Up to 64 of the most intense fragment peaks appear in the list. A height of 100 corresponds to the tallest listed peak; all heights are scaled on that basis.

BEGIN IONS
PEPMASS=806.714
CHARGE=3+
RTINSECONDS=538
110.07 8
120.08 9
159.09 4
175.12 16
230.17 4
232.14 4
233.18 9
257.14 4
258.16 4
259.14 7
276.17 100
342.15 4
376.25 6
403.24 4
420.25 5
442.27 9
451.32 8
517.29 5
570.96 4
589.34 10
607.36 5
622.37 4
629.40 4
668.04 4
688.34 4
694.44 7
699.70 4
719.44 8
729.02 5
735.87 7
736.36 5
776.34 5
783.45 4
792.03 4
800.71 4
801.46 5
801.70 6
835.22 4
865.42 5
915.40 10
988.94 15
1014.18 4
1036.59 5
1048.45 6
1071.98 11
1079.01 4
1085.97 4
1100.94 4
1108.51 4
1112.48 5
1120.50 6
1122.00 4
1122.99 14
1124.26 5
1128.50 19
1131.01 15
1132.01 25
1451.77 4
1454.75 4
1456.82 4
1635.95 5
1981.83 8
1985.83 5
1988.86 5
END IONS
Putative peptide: (tmtpro)-HFIMQVVC(cam)EATQC(cam)PDTR and a sodium ion in place of a proton (+21.982 Da), position not fixed by the fragments (low, 40%)
Assigned peaks:
y1 175.12
y2 276.17
y6 776.34
y15^2+ 915.40
y16^2+ 988.94
b1 442.27
b2 589.34
b9^2+ 735.87
b15^2+ 1071.98
y2-18 258.16
y2-17 259.14
p-18^3+ 800.71
imm. H 110.07
imm. F 120.08

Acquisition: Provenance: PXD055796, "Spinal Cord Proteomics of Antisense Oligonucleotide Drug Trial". In terms of species, the sample is from Homo sapiens. Experimental condition: run type: fraction series; material: spinal cord tissue; extract: high-pH reversed-phase peptide fraction; fraction: 06. The digest was prepared with trypsin. The measurements used Orbitrap Astral as the mass spectrometer and HCD for fragmentation.